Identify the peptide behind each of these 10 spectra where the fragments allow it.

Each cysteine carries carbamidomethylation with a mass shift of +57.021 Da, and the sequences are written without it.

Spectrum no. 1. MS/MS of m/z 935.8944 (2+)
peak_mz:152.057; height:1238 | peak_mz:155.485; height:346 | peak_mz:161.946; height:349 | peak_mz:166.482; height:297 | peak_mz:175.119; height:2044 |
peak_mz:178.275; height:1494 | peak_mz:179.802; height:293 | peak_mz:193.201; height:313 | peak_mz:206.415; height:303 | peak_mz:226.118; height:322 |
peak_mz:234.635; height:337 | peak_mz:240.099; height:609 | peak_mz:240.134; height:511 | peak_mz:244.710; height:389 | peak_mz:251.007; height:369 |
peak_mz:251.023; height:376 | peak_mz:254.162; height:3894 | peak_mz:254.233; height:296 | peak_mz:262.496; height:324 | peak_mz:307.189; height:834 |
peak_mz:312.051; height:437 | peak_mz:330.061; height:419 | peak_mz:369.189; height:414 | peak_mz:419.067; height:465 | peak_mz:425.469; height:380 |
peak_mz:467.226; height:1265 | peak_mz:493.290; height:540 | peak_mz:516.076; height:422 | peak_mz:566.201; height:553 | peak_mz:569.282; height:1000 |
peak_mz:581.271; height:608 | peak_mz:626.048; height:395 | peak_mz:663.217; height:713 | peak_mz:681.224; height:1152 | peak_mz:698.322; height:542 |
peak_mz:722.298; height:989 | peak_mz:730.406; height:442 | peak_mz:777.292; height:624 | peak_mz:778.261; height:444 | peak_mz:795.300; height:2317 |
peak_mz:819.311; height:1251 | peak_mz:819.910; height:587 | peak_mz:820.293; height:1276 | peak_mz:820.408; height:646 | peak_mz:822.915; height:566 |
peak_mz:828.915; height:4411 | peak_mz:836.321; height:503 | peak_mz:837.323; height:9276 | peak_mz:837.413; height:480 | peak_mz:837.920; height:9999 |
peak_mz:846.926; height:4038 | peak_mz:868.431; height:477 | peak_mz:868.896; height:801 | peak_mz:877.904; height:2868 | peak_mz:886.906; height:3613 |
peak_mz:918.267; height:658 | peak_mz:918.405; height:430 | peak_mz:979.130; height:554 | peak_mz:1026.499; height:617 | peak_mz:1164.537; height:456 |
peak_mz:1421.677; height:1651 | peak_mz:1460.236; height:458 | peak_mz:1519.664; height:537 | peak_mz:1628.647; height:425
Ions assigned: no assignments
First choice: not identified

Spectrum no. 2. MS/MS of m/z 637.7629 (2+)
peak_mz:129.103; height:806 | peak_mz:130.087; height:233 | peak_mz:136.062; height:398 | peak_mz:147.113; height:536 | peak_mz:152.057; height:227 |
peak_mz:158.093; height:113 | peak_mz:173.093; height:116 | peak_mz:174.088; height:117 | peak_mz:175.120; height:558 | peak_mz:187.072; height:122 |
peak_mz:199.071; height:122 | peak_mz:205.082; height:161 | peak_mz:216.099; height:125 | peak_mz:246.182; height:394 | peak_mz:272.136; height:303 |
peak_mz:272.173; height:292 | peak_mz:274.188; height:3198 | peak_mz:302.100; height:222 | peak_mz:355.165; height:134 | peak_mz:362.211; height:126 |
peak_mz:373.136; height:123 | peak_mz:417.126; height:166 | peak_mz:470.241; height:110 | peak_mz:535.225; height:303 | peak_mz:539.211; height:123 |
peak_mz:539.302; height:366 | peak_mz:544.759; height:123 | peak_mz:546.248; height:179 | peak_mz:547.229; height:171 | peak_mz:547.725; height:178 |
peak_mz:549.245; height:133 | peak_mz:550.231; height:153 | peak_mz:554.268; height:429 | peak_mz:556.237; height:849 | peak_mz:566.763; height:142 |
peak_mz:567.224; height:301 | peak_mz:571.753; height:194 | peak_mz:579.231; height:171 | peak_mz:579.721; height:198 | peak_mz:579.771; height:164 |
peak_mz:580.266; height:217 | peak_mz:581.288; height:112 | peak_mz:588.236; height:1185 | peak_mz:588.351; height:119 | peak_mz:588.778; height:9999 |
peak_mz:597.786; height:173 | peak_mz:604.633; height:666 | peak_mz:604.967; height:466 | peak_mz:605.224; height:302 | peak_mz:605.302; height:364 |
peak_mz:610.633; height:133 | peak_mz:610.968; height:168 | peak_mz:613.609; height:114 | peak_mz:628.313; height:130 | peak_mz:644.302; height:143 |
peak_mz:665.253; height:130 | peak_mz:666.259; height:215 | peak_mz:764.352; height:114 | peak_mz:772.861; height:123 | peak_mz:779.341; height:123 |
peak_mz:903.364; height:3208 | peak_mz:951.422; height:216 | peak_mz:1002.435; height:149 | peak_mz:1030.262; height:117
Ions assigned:
175.120: y1 +R
274.188: y2 +V
549.245: y4 +CD
779.341: y6 +TE
951.422: y8 +TA
554.268: y9^2 +R
158.093: y1-17
579.231: b5-18
628.313: b6-98
903.364: b8-98
1002.435: b9-98
588.778: precursor-98^2
173.093: int(TA)
First choice: S(+79.97)RTATECDVR (near certain)
Chemical formula: C45H80N17O22PS; Calculated mass: 1273.5122 Da; Bonds covered: 6 of 9

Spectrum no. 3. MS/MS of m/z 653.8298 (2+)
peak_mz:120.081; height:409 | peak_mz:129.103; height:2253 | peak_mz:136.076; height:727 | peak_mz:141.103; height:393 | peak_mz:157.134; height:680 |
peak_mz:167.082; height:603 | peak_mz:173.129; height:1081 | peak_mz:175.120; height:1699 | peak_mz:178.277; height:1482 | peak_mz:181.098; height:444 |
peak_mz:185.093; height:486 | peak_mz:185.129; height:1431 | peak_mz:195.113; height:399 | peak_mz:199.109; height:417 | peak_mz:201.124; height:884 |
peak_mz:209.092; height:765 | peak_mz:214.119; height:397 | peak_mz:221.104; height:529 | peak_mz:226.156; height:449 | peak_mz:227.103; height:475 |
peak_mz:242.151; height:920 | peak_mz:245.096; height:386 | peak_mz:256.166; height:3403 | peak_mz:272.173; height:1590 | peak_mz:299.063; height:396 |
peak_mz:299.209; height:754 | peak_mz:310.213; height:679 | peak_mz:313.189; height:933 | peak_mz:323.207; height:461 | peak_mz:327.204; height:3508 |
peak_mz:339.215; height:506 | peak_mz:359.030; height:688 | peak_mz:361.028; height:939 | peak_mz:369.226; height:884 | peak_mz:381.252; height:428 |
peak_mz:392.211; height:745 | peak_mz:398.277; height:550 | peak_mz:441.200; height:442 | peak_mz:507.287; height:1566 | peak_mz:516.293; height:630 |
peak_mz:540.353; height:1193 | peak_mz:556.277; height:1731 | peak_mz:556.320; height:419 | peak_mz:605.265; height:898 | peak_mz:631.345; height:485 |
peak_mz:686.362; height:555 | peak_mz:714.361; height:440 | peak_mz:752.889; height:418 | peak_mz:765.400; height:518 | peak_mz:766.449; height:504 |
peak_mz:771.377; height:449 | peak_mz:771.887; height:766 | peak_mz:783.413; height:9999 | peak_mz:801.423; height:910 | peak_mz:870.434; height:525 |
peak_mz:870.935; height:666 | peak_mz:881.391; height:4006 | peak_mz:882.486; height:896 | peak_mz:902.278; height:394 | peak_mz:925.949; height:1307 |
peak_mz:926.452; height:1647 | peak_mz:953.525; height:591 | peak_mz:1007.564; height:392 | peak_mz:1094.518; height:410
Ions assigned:
175.120: y1 +R
881.391: y8
441.200: y8^2
185.129: b2 +AL
256.166: b3 +A
327.204: b4 +A
686.362: y7-98
783.413: y8-98
392.211: y8-98^2
882.486: y9-98
953.525: y10-98
157.134: a2
299.209: a4
242.151: int(AAV)
First choice: ALAAVPS(+79.97)AGSVQR (toss-up) / ALAAVPSAGS(+79.97)VQR (toss-up)
The doubt is over which residue is modified.

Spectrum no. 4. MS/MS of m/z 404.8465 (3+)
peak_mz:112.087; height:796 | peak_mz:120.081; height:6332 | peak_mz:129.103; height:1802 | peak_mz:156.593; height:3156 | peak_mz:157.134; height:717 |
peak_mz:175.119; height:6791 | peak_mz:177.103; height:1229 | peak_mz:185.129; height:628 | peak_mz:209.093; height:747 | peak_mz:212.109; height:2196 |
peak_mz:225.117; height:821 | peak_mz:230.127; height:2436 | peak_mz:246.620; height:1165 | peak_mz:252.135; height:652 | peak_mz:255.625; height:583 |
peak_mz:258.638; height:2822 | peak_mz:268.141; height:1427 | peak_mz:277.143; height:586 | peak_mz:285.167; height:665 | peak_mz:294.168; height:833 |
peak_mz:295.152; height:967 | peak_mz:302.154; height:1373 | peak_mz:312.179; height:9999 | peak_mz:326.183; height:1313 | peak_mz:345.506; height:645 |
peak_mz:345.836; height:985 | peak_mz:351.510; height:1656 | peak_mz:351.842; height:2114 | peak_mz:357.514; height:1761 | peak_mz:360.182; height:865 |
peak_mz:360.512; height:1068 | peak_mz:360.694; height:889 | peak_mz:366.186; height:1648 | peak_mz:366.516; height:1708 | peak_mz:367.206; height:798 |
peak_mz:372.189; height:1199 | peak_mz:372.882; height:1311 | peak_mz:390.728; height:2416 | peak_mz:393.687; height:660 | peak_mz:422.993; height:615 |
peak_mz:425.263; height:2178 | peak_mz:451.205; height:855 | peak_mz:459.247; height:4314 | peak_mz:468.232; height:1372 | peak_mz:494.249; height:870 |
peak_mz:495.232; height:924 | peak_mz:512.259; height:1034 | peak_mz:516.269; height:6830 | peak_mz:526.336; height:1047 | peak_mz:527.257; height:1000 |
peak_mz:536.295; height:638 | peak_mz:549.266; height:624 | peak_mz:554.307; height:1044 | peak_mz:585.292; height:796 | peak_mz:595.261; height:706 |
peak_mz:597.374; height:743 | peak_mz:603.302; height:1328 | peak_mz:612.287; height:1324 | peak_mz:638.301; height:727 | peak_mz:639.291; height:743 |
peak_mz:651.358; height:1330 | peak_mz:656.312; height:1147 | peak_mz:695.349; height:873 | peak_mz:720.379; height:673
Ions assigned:
175.119: y1 +R
312.179: y2 +H
156.593: y2^2
459.247: y3 +F
230.127: y3^2
516.269: y4 +G
258.638: y4^2
603.302: y5 +S
302.154: y5^2
285.167: b2 +QR
294.168: y2-18
295.152: y2-17
585.292: y5-18
268.141: b2-17
512.259: b5-98
656.312: b7-98
372.189: precursor-98^3
112.087: immonium R-17
120.081: immonium F
First choice: QRTS(+79.97)GSGFHR (toss-up) / QRT(+79.97)SGSGFHR (toss-up)
The doubt is over which residue is modified.

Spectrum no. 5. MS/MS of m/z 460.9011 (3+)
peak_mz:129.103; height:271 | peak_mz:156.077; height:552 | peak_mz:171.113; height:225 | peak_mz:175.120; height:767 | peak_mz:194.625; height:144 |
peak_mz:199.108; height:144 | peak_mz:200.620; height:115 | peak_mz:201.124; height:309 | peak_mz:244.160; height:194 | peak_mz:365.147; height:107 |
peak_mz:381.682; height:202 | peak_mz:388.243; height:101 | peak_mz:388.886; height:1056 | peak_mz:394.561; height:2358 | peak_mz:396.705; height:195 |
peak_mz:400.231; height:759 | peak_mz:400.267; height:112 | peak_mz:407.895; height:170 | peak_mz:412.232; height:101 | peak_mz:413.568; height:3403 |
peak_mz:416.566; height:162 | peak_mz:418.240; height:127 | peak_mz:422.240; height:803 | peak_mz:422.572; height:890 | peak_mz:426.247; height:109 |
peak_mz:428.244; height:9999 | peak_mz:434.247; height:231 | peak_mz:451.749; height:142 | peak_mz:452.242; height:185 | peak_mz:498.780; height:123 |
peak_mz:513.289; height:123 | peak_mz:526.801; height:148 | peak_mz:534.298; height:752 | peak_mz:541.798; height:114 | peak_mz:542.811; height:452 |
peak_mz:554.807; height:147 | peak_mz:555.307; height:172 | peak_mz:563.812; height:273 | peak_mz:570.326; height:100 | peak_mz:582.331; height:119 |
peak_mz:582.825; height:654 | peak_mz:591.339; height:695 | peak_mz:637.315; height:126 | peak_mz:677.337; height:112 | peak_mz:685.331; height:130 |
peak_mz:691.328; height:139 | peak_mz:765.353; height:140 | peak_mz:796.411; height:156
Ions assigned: no assignments
First choice: unknown

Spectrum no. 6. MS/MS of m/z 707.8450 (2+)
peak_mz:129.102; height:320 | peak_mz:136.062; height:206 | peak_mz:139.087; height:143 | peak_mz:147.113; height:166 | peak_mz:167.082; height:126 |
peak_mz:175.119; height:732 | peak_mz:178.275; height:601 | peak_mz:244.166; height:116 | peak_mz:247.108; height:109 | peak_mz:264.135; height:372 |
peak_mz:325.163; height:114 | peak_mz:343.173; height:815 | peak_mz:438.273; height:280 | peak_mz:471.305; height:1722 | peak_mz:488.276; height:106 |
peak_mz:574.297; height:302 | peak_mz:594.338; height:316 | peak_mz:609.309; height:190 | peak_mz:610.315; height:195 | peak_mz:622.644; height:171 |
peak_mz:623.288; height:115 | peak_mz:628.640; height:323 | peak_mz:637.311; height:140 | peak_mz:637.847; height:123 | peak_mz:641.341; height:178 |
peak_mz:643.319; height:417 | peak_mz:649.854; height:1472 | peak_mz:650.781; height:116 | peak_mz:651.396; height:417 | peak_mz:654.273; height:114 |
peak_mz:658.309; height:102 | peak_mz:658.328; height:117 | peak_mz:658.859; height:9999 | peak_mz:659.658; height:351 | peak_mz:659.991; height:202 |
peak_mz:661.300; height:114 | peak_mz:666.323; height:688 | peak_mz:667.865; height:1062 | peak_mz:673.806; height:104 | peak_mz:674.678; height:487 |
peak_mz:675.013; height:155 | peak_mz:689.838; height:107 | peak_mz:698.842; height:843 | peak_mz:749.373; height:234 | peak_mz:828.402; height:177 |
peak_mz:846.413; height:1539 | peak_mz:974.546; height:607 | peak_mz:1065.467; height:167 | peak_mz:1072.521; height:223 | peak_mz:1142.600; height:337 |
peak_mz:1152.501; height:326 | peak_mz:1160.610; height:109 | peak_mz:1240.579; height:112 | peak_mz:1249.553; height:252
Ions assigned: no assignments
First choice: not identified

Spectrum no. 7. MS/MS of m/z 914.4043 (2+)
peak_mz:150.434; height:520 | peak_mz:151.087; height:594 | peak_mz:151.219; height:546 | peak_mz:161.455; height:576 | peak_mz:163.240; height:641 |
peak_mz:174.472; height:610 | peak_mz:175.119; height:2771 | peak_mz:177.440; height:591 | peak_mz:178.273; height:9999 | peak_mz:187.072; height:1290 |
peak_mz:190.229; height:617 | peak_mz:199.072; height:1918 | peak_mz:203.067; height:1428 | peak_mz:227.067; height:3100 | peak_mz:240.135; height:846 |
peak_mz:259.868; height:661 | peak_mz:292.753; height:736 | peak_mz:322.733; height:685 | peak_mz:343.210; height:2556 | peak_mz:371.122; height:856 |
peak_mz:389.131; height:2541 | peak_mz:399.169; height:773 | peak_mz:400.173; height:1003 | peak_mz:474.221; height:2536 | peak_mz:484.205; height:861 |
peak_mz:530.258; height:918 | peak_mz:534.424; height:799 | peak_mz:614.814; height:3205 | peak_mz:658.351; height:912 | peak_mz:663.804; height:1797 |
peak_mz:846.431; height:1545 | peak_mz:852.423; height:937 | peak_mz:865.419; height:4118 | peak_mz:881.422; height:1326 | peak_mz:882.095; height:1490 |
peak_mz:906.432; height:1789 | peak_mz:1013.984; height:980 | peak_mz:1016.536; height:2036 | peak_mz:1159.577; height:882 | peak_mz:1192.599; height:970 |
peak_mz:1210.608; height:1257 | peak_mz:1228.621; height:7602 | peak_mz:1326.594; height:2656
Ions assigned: no assignments
First choice: none found

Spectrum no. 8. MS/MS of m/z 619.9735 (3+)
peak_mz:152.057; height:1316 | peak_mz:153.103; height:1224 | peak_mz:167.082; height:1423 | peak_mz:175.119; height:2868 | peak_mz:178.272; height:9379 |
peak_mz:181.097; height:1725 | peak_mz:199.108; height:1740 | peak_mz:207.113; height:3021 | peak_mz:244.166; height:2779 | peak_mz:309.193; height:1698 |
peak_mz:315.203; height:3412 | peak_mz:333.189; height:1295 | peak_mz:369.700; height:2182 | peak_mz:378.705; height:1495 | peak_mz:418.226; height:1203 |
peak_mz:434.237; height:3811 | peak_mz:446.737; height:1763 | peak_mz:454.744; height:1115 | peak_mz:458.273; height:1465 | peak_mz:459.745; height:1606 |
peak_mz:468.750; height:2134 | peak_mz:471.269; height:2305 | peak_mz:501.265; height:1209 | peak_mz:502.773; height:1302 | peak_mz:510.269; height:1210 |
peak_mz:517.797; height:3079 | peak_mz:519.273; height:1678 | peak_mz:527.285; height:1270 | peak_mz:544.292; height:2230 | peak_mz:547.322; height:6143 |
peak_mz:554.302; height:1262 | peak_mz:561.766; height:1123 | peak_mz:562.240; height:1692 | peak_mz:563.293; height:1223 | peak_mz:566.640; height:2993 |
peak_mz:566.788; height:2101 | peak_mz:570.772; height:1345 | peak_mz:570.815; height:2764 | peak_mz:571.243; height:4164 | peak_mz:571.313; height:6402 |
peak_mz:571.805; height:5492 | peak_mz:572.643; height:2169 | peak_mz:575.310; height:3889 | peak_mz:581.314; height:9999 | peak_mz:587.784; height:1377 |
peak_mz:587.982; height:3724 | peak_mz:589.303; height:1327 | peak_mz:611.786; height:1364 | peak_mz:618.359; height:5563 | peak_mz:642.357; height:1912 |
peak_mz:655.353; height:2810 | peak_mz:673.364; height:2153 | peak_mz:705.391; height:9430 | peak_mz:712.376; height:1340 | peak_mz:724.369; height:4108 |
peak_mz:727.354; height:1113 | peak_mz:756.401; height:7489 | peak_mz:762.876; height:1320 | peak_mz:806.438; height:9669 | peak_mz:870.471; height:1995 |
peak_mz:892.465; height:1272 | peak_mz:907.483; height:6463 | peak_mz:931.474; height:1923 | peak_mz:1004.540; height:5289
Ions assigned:
175.119: y1 +R
333.189: y3 +AS
434.237: y4 +T
547.322: y5 +I
618.359: y6 +A
705.391: y7 +S
806.438: y8 +T
907.483: y9 +T
1004.540: y10 +P
502.773: y10^2
471.269: b4
673.364: b6 +TT
544.292: y11-98^2
554.302: b5-18
655.353: b6-18
756.401: b7-98
378.705: b7-98^2
181.097: int(PT-18)
199.108: int(PT)
571.313: int(PTTSAI)
First choice: RKADTTT(+79.97)PTTSAITASR (very likely)
Chemical formula: C72H129N24O31P; Calculated mass: 1856.8993 Da; Bonds covered: 11 of 16

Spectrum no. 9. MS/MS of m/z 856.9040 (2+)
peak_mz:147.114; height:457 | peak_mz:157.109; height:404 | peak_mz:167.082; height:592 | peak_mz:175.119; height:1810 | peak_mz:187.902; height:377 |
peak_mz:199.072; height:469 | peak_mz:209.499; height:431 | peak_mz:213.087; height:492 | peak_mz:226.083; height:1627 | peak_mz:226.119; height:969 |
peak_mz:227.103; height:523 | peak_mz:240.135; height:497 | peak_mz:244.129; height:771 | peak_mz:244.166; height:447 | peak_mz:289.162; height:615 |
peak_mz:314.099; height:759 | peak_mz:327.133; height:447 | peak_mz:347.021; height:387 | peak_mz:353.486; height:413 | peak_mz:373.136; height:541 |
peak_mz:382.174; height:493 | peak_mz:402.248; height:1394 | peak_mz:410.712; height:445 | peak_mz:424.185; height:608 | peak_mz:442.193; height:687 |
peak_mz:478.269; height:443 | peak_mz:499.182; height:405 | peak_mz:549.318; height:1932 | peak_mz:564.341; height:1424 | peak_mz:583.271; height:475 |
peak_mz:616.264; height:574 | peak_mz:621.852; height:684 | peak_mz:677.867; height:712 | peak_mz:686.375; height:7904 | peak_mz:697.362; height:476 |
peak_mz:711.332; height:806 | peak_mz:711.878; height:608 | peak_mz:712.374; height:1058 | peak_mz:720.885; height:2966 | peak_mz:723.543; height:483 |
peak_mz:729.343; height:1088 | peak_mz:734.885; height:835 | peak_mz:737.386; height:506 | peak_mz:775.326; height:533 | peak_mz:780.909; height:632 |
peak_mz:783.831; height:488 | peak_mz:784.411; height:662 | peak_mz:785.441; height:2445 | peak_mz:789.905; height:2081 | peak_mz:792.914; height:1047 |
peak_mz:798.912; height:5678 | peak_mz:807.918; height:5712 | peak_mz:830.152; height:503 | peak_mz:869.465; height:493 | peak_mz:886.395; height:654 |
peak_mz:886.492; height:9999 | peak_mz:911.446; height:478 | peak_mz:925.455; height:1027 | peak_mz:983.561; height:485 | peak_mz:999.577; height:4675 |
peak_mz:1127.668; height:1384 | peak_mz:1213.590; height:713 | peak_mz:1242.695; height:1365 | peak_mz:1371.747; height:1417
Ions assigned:
175.119: y1 +R
289.162: y2 +N
402.248: y3 +I
549.318: y4 +F
686.375: y5 +H
785.441: y6 +V
886.492: y7 +T
999.577: y8 +I
1127.668: y9 +K
564.341: y9^2
1242.695: y10 +D
621.852: y10^2
1371.747: y11 +E
157.109: y1-18
869.465: y7-17
677.867: y11-17^2
373.136: b4-98
616.264: b6-98
729.343: b7-98
1213.590: b11-98
807.918: precursor-98^2
244.129: int(DK)
First choice: SSS(+79.97)EDKITVHFINR (likely) / S(+79.97)SSEDKITVHFINR (long shot) / SS(+79.97)SEDKITVHFINR (long shot)
The doubt is over which residue is modified.

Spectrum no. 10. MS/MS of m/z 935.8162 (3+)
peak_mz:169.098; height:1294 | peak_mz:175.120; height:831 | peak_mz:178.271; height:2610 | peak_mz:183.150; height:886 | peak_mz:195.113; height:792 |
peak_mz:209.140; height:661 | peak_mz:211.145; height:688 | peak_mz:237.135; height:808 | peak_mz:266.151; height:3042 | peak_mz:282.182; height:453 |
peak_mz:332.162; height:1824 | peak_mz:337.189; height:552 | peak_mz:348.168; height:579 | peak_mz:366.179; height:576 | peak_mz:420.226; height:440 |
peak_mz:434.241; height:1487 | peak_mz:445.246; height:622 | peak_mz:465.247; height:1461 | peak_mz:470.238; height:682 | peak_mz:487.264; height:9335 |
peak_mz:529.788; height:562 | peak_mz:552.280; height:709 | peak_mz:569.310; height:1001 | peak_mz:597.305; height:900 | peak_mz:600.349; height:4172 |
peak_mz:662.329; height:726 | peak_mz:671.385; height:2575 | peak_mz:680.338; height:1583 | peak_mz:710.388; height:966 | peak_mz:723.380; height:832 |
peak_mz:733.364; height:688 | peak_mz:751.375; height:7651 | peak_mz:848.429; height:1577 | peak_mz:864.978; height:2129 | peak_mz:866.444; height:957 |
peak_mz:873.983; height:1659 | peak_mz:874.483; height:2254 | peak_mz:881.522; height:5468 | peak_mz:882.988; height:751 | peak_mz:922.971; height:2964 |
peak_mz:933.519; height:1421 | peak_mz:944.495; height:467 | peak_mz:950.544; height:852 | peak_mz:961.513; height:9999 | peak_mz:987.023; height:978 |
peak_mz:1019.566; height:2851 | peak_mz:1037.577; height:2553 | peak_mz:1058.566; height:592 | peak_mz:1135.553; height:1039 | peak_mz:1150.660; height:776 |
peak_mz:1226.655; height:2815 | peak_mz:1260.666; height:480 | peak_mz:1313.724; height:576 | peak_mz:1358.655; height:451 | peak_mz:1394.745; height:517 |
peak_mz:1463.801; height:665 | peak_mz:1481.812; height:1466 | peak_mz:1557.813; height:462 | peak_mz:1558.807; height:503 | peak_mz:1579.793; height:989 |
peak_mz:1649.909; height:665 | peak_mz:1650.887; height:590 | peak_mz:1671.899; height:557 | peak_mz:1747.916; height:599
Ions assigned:
175.120: y1 +R
487.264: y4 +PSQ
600.349: y5 +L
671.385: y6 +A
881.522: y8 +PL
1135.553: y10 +SS(+79.97)
1579.793: y14
922.971: y17^2 +PPA
237.135: b2 +HV
366.179: b3 +E
465.247: b4 +V
552.280: b5 +S
680.338: b6 +Q
751.375: b7 +A
848.429: b8 +P
961.513: b9 +L
1058.566: b10 +P
529.788: b10^2
1226.655: b12 +PA
1394.745: b14 +PA
1557.813: b15 +Y
470.238: y4-17
950.544: y9-98
1037.577: y10-98
1150.660: y11-98
1313.724: y12-98
1481.812: y14-98
1649.909: y16-98
873.983: y17-98^2
348.168: b3-18
662.329: b6-18
332.162: b6-17^2
733.364: b7-18
944.495: b9-17
569.310: b11-18^2
209.140: a2
723.380: a7
933.519: a9
169.098: int(AP)
183.150: int(PL-28)
195.113: int(PP)
211.145: int(PL)
266.151: int(PPA)
282.182: int(APL)
337.189: int(PAPA)
434.241: int(PPAPA)
445.246: int(PAYL)
597.305: int(PPAPAY)
874.483: y17-98^2+i
1558.807: b15+i
1650.887: y16-98+i
First choice: HVEVSQAPLPPAPAYLSS(+79.97)PLALPSQR (very likely) / HVEVSQAPLPPAPAYLS(+79.97)SPLALPSQR (long shot)
The doubt is over which residue is modified.
Chemical formula: C124H198N33O39P; Calculated mass: 2804.4262 Da; Bonds covered: 18 of 25

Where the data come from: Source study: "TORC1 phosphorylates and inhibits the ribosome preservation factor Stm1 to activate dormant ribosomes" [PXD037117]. Species in the dataset: Saccharomyces cerevisiae and Homo sapiens. Note that the instrument was Orbitrap Fusion Lumos.